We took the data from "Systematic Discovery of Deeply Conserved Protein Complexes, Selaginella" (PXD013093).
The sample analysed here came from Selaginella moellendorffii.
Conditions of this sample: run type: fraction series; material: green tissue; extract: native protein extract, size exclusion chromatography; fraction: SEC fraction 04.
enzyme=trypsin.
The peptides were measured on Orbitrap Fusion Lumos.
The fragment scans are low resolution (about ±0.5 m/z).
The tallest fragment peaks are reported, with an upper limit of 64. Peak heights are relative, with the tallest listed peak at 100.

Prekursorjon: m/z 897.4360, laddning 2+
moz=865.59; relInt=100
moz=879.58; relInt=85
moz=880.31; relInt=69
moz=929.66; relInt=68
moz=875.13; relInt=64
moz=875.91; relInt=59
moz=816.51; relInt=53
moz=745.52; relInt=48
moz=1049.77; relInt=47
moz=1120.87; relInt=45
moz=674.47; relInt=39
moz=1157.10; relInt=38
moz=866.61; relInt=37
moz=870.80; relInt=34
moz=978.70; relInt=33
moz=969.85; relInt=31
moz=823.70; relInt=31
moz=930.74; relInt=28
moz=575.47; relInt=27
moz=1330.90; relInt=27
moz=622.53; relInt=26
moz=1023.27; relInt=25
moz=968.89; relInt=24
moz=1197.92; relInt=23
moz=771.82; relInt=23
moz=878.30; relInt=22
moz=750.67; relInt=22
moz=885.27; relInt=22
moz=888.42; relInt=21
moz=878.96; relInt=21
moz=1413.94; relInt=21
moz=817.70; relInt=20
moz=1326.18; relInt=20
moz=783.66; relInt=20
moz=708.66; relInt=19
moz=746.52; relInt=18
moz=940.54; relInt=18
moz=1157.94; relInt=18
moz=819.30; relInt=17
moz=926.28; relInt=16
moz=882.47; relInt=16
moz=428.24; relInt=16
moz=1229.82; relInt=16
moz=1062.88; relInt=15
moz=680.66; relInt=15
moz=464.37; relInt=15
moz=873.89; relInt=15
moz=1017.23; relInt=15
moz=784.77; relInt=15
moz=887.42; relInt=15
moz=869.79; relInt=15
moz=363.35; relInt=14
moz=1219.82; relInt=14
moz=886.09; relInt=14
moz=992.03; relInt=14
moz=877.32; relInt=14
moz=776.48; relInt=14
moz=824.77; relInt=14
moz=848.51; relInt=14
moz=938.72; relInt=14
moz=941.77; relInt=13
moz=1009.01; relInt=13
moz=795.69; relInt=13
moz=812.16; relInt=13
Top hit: [+42.0106]-GDAAAFVAAIDQGTTSTR
Confidence in the match: 0.99
Other contenders: -
Elemental formula: C75H120N22O29
Error: -1.0 ppm
Matched intensity: 43%
Order taken from the database: G1-A5, S16-R18
Assigned peaks: y3 = 363.35; y4 = 464.37; y6 = 622.53; y7 = 750.67; y8 = 865.59; y9 = 978.70; y10 = 1049.77; y11 = 1120.87; y12 = 1219.82; b5 = 428.24; b6 = 575.47; b7 = 674.47; b8 = 745.52; b9 = 816.51; b10 = 929.66; b13 = 1229.82; b14 = 1330.90; b15-18 = 1413.94; b8 M+1 = 746.52; b9 M+1 = 817.70; y8 M+1 = 866.61; b10 M+1 = 930.74